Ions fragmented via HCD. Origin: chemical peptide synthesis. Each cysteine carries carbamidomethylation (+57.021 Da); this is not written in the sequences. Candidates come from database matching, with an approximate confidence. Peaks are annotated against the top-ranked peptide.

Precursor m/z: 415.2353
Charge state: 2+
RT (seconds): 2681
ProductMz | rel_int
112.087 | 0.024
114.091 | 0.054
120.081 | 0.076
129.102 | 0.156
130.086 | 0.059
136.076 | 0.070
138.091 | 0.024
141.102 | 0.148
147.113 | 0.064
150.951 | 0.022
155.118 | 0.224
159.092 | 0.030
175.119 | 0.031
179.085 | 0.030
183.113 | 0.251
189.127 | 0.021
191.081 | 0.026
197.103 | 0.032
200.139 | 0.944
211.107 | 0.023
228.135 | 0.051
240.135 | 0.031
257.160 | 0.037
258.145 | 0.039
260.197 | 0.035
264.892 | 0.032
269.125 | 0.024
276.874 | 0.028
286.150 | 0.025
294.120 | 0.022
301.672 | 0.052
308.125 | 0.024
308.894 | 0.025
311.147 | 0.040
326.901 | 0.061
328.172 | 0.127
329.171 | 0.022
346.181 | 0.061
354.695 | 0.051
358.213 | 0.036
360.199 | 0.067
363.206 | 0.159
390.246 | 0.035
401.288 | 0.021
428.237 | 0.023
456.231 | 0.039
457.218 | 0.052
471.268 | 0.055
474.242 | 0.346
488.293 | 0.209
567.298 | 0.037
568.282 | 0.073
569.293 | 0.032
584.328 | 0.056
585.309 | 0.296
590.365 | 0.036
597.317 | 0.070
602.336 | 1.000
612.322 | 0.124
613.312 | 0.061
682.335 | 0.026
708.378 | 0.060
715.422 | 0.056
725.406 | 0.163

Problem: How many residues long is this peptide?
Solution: The peptide has 7 residues.

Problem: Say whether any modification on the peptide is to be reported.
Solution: No modification to report.

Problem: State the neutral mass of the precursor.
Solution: 828.456 Da, obtained as 2 × (m/z − 1.00728).

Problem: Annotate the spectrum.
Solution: 602.34 [y5]; 200.14 [a2]; 585.31 [y5-NH3]; 488.29 [y4]; 129.10 [y1-H2O]; 328.17 [int NGR]; 147.11 [y1]; 130.09 [y1-NH3]; 715.42 [y6]; 471.27 [y4-NH3]; 301.67 [y5++]; 228.14 [b2]; 456.23 [int NGRQ]; 258.15 [y2-NH3]; 257.16 [y2-H2O]; 358.21 [y6++]; 112.09 [imm(R-NH3)]; 211.11 [b2-NH3]

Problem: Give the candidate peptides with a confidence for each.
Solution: NINGRQK [0.95]